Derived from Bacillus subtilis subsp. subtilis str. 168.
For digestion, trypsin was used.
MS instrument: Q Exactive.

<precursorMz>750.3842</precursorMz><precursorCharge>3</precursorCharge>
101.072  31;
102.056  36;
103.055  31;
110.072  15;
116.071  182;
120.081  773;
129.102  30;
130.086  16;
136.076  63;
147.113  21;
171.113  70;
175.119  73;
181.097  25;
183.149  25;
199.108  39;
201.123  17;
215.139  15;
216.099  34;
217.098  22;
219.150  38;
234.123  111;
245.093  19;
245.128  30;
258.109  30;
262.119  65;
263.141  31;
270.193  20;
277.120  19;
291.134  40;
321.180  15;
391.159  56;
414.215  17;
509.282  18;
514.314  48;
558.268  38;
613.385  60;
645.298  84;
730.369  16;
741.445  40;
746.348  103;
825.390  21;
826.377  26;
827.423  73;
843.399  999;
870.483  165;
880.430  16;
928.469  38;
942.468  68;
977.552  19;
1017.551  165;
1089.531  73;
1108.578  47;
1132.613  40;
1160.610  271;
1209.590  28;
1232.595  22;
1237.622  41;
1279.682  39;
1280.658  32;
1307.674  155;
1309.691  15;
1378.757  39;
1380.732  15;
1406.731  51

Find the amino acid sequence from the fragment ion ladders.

Precursor record: m/z 750.3842 | charge 3+ | neutral mass 2248.131 Da.

y series | from C-terminus | start H2O + H+ (19.018):
y1 175.119: +156.101 = R
y? 558.268: +383.149 = residues left unassigned
y? 645.298: +87.030 = S
y? 746.348: +101.050 = T
y? 843.399: +97.051 = P
y? 942.468: +99.069 = V
y? 1089.531: +147.063 = F
y? 1232.595: +143.064 = E(+14.02)
Gap from the last y ion to MH+: 1016.54 = residues left unassigned

From a start of one proton (1.007), the b ions read from the N-terminal end:
b2 270.193: +269.186 = maybe L/I + R; order not shown
b4 514.314: +244.121 = maybe F + P, or L/I + M; order not shown
b5 613.385: +99.071 = V
b6 741.445: +128.060 = Q
b7 870.483: +129.038 = E
b8 1017.551: +147.068 = F
b9 1160.610: +143.059 = E(+14.02)
b10 1307.674: +147.064 = F

What the steps support is [gap 269.186][gap 244.121]VQEFE[+14.0157]FVPTS[gap 383.149]R; they leave the rest open.

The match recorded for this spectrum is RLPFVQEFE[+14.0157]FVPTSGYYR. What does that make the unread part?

The gap of 269.186 is RL, calculated 269.185.
The gap of 244.121 is PF, calculated 244.121.
The gap of 383.149 is GYY, calculated 383.148.
Its calculated mass is 2248.132 Da, and the precursor gives 2248.131.

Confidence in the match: 90%
Peak annotations: y7 843.399; Imm-F 120.081; b9 1160.610; b7 870.483; b8 1017.551; b10 1307.674; y6 746.348; y5 645.298; y1 175.119; y9 1089.531; int. PT-CO 171.113; y8 942.468; Imm-Y 136.076; b5 613.385; b4 514.314; int. FE[+14.0157] 291.134; a9 1132.613; b6 741.445; int. PT 199.108; a10 1279.682; y4 558.268; Imm-E 102.056; Imm-Q 101.072; int. FE[+14.0157]-CO 263.141; int. QE 258.109; int. PF 245.128; y7-NH3 826.377; int. PT-H2O 181.097; y10 1232.595; y7-H2O 825.390; b2 270.193; int. EF 277.120; b8++ 509.282